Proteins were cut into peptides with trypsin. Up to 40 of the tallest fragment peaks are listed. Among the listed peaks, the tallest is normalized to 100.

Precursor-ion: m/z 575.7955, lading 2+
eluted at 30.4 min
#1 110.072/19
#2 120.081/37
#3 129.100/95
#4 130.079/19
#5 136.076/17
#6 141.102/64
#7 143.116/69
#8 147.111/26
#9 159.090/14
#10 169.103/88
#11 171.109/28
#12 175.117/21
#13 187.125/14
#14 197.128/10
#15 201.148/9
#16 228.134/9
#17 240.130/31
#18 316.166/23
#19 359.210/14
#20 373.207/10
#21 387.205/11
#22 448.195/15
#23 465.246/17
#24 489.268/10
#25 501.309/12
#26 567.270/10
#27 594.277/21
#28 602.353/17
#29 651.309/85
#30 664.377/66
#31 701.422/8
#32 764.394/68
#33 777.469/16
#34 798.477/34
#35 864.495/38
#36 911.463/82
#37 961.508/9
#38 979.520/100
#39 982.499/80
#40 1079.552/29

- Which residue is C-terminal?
  Residue: lysine (K).

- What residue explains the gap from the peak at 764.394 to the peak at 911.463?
  The residue mass of phenylalanine (F) is 147.068, which matches the gap of 147.069.

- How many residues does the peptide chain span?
  11 residues long.

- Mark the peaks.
  147.11 (y1 +K); 465.25 (y4 +NGF); 651.31 (y6 +GE); 764.39 (y7 +I); 911.46 (y8 +F); 982.50 (y9 +A); 1079.55 (y10 +P); 387.21 (b4); 141.10 (a2); 359.21 (a4); 316.17 (internal-PAF); 120.08 (imm(F))

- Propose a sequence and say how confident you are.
  APAFIGENGFK
Match confidence: near certain, 99%

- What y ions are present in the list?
  y1, y4, y6, y7, y8, y9 and y10.

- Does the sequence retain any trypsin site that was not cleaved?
  No missed cleavages.

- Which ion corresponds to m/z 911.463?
  The signal at m/z 911.463 corresponds to y8, namely the last 8 residues (FIGENGFK), charge 1+.